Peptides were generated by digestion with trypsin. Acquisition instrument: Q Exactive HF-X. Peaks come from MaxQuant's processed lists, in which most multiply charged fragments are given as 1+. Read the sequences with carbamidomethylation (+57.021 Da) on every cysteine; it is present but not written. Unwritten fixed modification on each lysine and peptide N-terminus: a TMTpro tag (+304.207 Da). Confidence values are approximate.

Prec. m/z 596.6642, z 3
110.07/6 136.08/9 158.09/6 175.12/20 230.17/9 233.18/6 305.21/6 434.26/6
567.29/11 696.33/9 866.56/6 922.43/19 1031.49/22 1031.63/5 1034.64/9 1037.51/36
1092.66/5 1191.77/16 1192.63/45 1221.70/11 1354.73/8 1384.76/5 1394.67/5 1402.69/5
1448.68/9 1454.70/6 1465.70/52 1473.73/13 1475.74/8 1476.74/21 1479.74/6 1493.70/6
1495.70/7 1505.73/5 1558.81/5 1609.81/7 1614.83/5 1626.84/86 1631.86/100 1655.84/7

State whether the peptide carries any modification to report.
Negative.

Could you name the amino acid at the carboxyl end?
R, arginine.

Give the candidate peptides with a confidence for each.
EKPEEYQTR (99%)

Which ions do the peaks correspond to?
Y immonium 136.08 | y1-17 158.09 | y1 175.12 | cleaved tag 305.21 | b1 434.26 | y4 567.29 | y5 696.33 | b2 866.56 | y7 922.43 | b4 1092.66 | b5 1221.70 | y8 1354.73 | b6 1384.76